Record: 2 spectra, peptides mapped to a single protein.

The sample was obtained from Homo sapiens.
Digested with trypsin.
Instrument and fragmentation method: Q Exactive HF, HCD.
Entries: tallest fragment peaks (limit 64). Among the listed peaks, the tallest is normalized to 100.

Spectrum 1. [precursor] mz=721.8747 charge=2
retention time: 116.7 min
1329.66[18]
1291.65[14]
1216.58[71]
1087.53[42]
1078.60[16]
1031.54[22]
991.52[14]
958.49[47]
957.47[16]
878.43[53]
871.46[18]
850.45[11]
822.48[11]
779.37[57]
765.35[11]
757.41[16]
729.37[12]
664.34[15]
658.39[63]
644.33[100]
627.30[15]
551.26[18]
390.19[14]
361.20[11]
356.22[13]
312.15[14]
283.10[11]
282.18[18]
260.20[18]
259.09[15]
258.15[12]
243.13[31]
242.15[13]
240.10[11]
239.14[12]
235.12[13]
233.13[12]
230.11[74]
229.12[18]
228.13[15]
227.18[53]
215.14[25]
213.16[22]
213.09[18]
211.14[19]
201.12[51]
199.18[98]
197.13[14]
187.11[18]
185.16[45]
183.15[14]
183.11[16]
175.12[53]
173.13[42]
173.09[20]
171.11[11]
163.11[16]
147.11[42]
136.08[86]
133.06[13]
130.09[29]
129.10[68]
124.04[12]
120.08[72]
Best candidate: ILEESNLPWWR (0.99)
Peak identities:
175.12 → y1 +R
361.20 → y2 +W
644.33 → y4 +PW
757.41 → y5 +L
871.46 → y6 +N
958.49 → y7 +S
1087.53 → y8 +E
1216.58 → y9 +E
1329.66 → y10 +L
227.18 → b2 +IL
356.22 → b3 +E
627.30 → y4-NH3
199.18 → a2

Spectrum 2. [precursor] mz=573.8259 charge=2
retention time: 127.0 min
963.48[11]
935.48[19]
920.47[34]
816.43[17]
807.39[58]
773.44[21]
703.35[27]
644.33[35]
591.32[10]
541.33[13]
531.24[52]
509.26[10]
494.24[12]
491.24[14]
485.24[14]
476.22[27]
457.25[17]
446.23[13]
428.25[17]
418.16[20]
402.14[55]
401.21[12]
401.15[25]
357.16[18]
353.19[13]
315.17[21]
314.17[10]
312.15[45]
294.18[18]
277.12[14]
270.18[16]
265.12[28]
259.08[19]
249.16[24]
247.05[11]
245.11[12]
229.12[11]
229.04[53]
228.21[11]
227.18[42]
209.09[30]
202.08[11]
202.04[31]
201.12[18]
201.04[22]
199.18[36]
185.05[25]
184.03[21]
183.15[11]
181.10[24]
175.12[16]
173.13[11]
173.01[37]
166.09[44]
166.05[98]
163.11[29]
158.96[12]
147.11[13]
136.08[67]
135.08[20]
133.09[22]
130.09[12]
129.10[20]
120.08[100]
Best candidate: ILLSNILDVM(+15.99) (0.99)
Peak identities:
166.05 → y1 +M(+15.99)
265.12 → y2 +V
807.39 → y7
920.47 → y8 +L
227.18 → b2 +IL
541.33 → b5 +LSN
201.12 → y2-CH4SO
199.18 → a2

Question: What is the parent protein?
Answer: Tyrosine-protein kinase BTK (BTK, Q06187).

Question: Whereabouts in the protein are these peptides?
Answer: ILEESNLPWWR (243-253), ILLSNILDVM (646-655).

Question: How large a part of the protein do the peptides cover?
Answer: 21 of 659 residues (3%).